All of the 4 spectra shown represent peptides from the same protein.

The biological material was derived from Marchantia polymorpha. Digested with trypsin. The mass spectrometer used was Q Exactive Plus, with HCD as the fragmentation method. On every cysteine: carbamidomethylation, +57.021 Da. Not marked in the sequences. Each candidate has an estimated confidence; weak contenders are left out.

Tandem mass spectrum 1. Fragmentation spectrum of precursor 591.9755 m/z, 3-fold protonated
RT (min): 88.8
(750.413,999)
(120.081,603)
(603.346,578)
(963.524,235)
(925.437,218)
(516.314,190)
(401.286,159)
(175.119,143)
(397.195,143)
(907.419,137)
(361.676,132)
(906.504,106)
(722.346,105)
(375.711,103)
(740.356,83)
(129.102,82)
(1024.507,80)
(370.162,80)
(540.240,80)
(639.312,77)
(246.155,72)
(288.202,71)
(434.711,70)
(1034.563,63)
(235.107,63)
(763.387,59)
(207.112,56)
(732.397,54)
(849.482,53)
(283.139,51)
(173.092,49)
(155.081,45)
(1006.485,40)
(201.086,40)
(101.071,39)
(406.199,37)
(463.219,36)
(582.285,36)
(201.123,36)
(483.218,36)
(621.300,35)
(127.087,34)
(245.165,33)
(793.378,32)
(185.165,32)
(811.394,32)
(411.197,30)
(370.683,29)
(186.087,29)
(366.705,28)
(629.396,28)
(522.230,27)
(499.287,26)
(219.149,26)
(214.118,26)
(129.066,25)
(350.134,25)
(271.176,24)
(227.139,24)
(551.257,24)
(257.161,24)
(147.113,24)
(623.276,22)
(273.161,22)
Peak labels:
mz,ion
175.119,y1 +R
288.202,y2 +L
401.286,y3 +L
516.314,y4 +D
603.346,y5 +S
750.413,y6 +F
375.711,y6 2+
849.482,y7 +V
906.504,y8 +G
963.524,y9 +G
1034.563,y10 +A
155.081,b2 +GP
283.139,b4 +GA
411.197,b6 +GA
540.240,b7 +E
639.312,b8 +V
740.356,b9 +T
811.394,b10 +A
925.437,b12 +GG
1024.507,b13 +V
271.176,y2-NH3
499.287,y4-NH3
732.397,y6-H2O
366.705,y6-H2O 2+
522.230,b7-H2O
621.300,b8-H2O
722.346,b9-H2O
793.378,b10-H2O
907.419,b12-H2O
1006.485,b13-H2O
127.087,a2
101.071,int(GA-CO)
129.066,int(GA)
173.092,int(TA)
186.087,int(GAG)
201.086,int(AE)
201.123,int(VT)
207.112,int(FS-CO)
214.118,int(GGV)
235.107,int(FS)
350.134,int(FSD)
463.219,int(FSDL)
483.218,int(PGAGAE)
120.081,imm. F
Best match: GPGAGAEVTAGGVFSDLLR
Match confidence: 99%

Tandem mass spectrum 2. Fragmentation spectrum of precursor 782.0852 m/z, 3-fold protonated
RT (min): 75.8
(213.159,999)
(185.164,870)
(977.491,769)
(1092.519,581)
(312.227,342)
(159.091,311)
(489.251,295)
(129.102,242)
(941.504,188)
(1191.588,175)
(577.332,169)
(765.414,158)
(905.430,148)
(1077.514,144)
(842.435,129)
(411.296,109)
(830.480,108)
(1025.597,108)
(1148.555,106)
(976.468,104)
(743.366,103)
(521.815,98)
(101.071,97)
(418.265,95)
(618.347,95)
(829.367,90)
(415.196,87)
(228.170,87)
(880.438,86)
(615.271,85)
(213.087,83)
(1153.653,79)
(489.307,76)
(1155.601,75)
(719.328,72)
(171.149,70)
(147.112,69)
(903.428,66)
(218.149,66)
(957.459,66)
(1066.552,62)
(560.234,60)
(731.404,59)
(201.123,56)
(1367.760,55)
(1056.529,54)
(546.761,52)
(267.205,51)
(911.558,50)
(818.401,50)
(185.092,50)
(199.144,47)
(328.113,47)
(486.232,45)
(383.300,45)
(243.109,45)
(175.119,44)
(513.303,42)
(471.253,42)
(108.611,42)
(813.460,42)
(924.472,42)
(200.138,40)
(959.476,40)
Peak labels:
mz,ion
147.112,y1 +K
218.149,y2 +A
418.265,y4 +SL
489.307,y5 +A
618.347,y6 +E
765.414,y7 +F
880.438,y8 +D
977.491,y9 +P
489.251,y9 2+
1092.519,y10 +D
546.761,y10 2+
1191.588,y11 +V
903.428,y17 2+
1066.552,y20 2+ +VVK
213.159,b2 +VL
312.227,b3 +V
411.296,b4 +V
911.558,b9
1025.597,b10 +N
513.303,b10 2+
1153.653,b11 +Q
577.332,b11 2+
1367.760,b13 +VD
129.102,y1-H2O
200.138,y2-H2O
201.123,y2-NH3
959.476,y9-H2O
185.164,a2
383.300,a4
171.149,int(VV-CO)
185.092,int(DP-CO)
199.144,int(VV)
213.087,int(DP)
228.170,int(VK)
243.109,int(NQ)
328.113,int(DPD)
560.234,int(PDFEA)
615.271,int(PTSSNQ)
101.071,imm. Q
Best match: VLVVKPTSSNQVDPDFEASLAK
Match confidence: 99%
Further peaks fit a co-eluting peptide: DLWATASVNEDSVR, 2+, precursor 781.88. Ions: y1 175.119, b3 415.196, b4 486.232, y6 719.328, y7 818.401, y8 905.430, y9 976.468, y10 1077.514, y11 1148.555

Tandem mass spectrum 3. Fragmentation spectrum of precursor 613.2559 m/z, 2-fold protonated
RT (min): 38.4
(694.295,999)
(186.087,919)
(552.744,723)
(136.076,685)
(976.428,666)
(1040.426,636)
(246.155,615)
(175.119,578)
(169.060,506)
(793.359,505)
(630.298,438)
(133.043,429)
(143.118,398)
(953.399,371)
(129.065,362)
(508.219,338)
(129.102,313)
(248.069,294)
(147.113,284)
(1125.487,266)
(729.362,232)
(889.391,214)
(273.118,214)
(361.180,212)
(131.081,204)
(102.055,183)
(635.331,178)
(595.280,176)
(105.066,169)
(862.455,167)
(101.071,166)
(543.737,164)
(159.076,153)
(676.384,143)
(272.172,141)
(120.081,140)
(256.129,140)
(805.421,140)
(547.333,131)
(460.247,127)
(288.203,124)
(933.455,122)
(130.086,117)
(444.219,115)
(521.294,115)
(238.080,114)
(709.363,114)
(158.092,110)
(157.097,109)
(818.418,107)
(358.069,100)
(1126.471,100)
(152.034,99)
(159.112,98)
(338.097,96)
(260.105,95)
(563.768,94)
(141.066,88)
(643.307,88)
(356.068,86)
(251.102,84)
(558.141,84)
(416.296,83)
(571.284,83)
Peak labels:
mz,ion
175.119,y1 +R
246.155,y2 +A
361.180,y3 +D
508.219,y4 +M[+15.9949]
694.295,y5 +W
793.359,y6 +V
953.399,y7 +C
1040.426,y8 +S
186.087,b2 +GQ
273.118,b3 +S
444.219,y4-CH4SO
630.298,y5-CH4SO
729.362,y6-CH4SO
889.391,y7-CH4SO
976.428,y8-CH4SO
169.060,b2-NH3
158.092,a2
101.071,imm. Q
133.043,imm. C(cam)
Best match: GQSCVWM[+15.9949]DAR
Match confidence: 99%

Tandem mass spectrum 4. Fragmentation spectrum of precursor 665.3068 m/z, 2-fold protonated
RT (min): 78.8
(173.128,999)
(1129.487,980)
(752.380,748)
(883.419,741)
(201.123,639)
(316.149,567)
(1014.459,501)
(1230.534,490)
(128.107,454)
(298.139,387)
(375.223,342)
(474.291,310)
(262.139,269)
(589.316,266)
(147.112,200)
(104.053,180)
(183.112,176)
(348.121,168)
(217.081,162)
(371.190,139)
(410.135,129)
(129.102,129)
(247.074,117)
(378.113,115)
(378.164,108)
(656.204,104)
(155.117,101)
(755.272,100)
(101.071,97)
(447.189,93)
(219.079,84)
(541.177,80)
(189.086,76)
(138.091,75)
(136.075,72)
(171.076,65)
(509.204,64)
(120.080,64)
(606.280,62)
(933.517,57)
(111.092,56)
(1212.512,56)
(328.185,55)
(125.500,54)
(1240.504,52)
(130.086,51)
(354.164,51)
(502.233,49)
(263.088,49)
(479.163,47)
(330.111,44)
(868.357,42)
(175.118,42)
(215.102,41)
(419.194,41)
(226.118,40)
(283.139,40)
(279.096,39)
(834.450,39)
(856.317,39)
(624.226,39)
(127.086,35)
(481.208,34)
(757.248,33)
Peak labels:
mz,ion
147.112,y1 +K
262.139,y2 +D
375.223,y3 +L
474.291,y4 +V
589.316,y5 +D
752.380,y6 +Y
883.419,y7 +M
1014.459,y8 +M
1129.487,y9 +D
1230.534,y10 +T
201.123,b2 +VT
316.149,b3 +D
447.189,b4 +M
856.317,b7 +MYD
129.102,y1-H2O
130.086,y1-NH3
1212.512,y10-H2O
183.112,b2-H2O
298.139,b3-H2O
173.128,a2
419.194,a4
189.086,int(TD-CO)
215.102,int(DV)
217.081,int(TD)
219.079,int(DM-CO)
247.074,int(DM)
263.088,int(MM)
279.096,int(YD)
328.185,int(DVL)
330.111,int(TDM-H2O)
348.121,int(TDM)
378.113,int(DMM)
378.164,int(YDV)
410.135,int(MYD)
479.163,int(TDMM)
509.204,int(MYDV)
541.177,int(DMMY)
104.053,imm. M
136.075,imm. Y
Best match: VTDMMYDVLDK
Match confidence: 99%

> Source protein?
ACT domain-containing protein (AXG93_3491s1010, A0A176VPN1).

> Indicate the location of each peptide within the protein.
VTDMMYDVLDK (140-150), GQSCVWMDAR (238-247), VLVVKPTSSNQVDPDFEASLAK (249-270), GPGAGAEVTAGGVFSDLLR (910-928).

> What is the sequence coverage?
The sequence coverage is 62 of 937 residues, equal to 7%.